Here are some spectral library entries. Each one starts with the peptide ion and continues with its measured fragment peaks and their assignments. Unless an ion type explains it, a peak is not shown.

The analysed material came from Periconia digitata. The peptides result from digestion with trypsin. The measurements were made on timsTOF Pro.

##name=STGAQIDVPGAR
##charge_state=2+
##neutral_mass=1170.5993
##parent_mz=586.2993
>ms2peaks
(257.125,37) <int. GAQ>
(289.148,18) <a4>
(317.141,83) <b4>
(370.207,19) <int. GAQI>
(400.224,416) <y4>
(419.724,24) <y8-NH3++>
(445.205,82) <b5>
(499.292,153) <y5>
(540.270,55) <b6-H2O>
(542.792,26) <y11++>
(597.297,21) <y6-NH3>
(614.322,999) <y6>
(673.314,20) <b7>
(727.405,956) <y7>
(754.379,38) <b8-H2O>
(755.339,75) <b8-NH3>
(772.381,211) <b8>
(837.465,45) <y8-H2O>
(838.429,98) <y8-NH3>
(855.461,628) <y8>
(926.508,110) <y9>
(966.490,27) <y10-NH3>
(983.523,479) <y10>
(997.484,17) <b11>
(1171.593,713) <prec>
ID confidence: 99%

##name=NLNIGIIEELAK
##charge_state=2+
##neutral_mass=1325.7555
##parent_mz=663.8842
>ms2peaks
(342.173,88) <b3>
(398.237,26) <int. LNIG>
(455.262,37) <b4>
(495.257,34) <b5-NH3>
(512.276,15) <b5>
(571.307,13) <y5-H2O>
(589.313,45) <y5>
(598.344,12) <y11-NH3++>
(608.344,26) <b6-NH3>
(625.361,30) <b6>
(654.889,12) <prec-H2O++>
(702.402,285) <y6>
(721.417,26) <b7-NH3>
(815.488,96) <y7>
(867.501,12) <b8>
(872.505,999) <y8>
(985.592,239) <y9>
(1081.617,50) <y10-H2O>
(1099.629,501) <y10>
ID confidence: 99%